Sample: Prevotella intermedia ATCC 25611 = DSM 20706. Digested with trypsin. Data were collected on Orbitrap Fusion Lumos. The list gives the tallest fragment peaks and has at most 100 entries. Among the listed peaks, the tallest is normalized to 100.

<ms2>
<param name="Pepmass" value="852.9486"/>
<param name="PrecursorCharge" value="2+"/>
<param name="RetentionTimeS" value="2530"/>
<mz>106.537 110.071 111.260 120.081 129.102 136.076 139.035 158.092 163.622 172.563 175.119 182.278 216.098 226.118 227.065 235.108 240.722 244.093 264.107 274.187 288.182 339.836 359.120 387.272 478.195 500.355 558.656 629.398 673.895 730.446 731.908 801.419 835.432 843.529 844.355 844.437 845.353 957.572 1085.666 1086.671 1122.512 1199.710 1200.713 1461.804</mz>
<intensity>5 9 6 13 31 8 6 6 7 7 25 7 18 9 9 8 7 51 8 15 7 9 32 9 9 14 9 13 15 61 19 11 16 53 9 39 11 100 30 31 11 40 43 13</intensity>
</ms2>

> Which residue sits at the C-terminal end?
R, that is, arginine.

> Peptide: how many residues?
Number of residues: 14.

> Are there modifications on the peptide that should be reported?
No, nothing to report.

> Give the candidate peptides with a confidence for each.
NEDFNKNITELIVR [99%]

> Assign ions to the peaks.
{"957.572": "y(8)+", "730.446": "y(6)+", "843.529": "y(7)+", "244.093": "b(2)+", "1200.713": "y(10)+ iso1", "1199.710": "y(10)+", "844.437": "parent-NH3++", "359.120": "b(3)+", "1086.671": "y(9)+ iso1", "1085.666": "y(9)+", "175.119": "y(1)+", "216.098": "a(2)+", "274.187": "y(2)+", "673.895": "y(11)++", "500.355": "y(4)+", "1461.804": "y(12)+", "629.398": "y(5)+", "120.081": "immonium F", "844.355": "b(7)-H2O+", "387.272": "y(3)+", "227.065": "b(2)-NH3+", "158.092": "y(1)-NH3+"}